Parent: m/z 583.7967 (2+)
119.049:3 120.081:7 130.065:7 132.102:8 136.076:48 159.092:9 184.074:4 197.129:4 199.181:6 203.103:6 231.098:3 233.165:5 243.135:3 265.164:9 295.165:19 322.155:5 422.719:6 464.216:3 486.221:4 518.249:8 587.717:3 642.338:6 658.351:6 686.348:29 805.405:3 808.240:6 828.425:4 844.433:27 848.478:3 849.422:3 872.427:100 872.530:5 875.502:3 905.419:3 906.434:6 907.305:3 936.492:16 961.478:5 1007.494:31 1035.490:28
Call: TEERGIWYL (confidence 0.99)
PTMs: none; Molecular formula: C54H79N13O16; Calculated monoisotopic mass: 1165.5768 Da; Share of listed intensity explained: 74%; Backbone bonds with an ion: 4 of 8; From protein: Arylamine N-acetyltransferase 2 (NAT2, P11245); Position in protein: 153-161; Taxon: Homo sapiens
Peaks accounted for:
- y1, 132.102
- imm Y, 136.076
- imm W, 159.092
- a2, 203.103
- b2, 231.098
- y2, 295.165
- b8(2+), 518.249
- a6, 658.351
- b6, 686.348
- a7, 844.433
- b7, 872.427
- y7, 936.492
- a8, 1007.494
- b8, 1035.490

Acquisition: This sample is of Homo sapiens origin. Recorded for this sample: material: primary tumor tissue (colon); clinical group: colorectal adenocarcinoma; extract: HLA class I peptides (W6/32 immunoprecipitation). Digestion protocol: none (no protease). Run on Orbitrap Ascend.